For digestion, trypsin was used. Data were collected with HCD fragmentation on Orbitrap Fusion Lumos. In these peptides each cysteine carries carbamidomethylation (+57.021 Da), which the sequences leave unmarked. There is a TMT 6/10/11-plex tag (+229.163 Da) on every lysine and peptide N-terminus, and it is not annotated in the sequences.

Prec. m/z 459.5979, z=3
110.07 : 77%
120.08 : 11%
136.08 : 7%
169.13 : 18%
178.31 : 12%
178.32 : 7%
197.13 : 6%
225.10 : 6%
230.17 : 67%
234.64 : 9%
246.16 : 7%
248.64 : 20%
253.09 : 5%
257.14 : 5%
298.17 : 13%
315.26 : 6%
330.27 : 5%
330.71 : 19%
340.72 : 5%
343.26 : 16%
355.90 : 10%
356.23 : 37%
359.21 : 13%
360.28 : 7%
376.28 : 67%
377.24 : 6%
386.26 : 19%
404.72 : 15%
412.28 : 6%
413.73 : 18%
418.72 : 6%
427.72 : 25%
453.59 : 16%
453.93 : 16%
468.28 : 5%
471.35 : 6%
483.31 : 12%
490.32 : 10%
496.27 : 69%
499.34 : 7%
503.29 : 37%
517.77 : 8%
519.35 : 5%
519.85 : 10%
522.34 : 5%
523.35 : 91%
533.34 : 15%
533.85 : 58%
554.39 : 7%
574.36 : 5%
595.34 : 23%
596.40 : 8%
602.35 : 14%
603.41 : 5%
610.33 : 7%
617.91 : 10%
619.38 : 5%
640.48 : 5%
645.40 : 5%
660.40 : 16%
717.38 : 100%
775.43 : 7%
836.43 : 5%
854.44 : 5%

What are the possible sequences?
1. ICVDHFK (confidence 0.99)

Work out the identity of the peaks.
376.28 (y1 +K); 523.35 (y2 +F); 660.40 (y3 +H); 330.71 (y3²⁺); 775.43 (y4 +D); 517.77 (y6²⁺ +CV); 343.26 (b1 +I); 503.29 (b2 +C); 602.35 (b3 +V); 717.38 (b4 +D); 854.44 (b5 +H); 427.72 (b5²⁺); 836.43 (b5-H2O); 418.72 (b5-H2O²⁺); 315.26 (a1); 574.36 (a3); 453.59 (p-H2O³⁺); 225.10 (internal-DH-CO); 253.09 (internal-DH); 110.07 (Imm-H); 120.08 (Imm-F); 230.17 (cleaved tag); 453.93 (p-H2O³⁺ iso1)

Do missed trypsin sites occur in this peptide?
None.

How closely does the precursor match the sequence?
Expected m/z 459.5969; deviation +2.2 ppm.

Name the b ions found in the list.
b1, b2, b3, b4 and b5.